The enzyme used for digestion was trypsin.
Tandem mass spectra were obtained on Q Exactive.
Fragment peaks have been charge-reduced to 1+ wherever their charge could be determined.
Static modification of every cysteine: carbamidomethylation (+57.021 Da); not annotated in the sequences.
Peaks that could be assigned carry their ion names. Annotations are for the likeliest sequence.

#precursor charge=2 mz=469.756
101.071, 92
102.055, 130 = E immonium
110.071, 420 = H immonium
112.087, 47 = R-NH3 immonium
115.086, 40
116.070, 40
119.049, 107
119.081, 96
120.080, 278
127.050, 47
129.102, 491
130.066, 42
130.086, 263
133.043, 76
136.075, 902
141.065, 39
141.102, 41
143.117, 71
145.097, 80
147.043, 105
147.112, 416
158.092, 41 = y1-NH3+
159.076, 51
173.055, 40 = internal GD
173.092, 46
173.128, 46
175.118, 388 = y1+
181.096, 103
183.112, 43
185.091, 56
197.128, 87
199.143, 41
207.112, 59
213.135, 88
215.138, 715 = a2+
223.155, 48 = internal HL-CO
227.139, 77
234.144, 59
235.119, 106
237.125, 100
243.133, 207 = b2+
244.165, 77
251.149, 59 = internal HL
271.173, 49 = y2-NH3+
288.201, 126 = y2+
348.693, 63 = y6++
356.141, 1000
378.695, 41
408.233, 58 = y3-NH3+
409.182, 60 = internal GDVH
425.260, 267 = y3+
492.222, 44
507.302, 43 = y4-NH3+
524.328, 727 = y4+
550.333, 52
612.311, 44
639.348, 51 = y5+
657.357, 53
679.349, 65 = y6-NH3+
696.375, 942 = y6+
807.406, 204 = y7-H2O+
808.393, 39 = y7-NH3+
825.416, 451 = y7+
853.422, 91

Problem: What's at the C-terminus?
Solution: The residue is arginine (R).

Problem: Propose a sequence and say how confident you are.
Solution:
1. LEGDVHLR | confident, 99%

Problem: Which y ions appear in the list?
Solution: y1, y2, y3, y4, y5, y6 and y7.

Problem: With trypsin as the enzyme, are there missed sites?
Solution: None were missed.

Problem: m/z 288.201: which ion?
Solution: The peak at m/z 288.201 is y2+: the last 2 residues (LR), charge 1+.